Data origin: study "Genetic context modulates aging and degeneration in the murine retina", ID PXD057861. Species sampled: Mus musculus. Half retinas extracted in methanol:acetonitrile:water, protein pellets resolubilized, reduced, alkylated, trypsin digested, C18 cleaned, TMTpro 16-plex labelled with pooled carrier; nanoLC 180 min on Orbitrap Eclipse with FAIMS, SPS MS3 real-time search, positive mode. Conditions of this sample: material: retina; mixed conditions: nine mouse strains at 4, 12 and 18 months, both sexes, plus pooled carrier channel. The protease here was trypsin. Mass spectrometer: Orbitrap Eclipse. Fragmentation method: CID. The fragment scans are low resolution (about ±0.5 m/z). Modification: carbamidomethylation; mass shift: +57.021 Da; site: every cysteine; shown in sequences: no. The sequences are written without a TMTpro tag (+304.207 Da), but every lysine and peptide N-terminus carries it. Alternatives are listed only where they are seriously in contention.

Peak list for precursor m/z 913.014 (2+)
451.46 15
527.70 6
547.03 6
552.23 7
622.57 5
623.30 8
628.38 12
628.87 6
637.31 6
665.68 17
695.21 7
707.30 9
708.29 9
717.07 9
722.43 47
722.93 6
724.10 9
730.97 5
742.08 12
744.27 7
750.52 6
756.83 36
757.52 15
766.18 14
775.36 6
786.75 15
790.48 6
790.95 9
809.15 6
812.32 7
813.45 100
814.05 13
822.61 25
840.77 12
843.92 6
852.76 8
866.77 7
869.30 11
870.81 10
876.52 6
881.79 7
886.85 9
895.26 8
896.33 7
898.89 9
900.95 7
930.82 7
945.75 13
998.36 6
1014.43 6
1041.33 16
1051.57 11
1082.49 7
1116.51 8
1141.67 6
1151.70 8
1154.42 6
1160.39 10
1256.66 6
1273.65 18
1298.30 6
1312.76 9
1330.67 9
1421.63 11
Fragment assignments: 552.23 y(5)+, 1421.63 y(13)+, 775.36 b(4)+, 1160.39 b(8)+, 1273.65 b(9)+, 1330.67 b(10)+, 757.52 b(4)-H2O+, 1256.66 b(9)-NH3+, 1312.76 b(10)-H2O+
Suggested sequence: VANWGIQSLGLSLY
Certainty: medium
Neutral mass: 1824.013 Da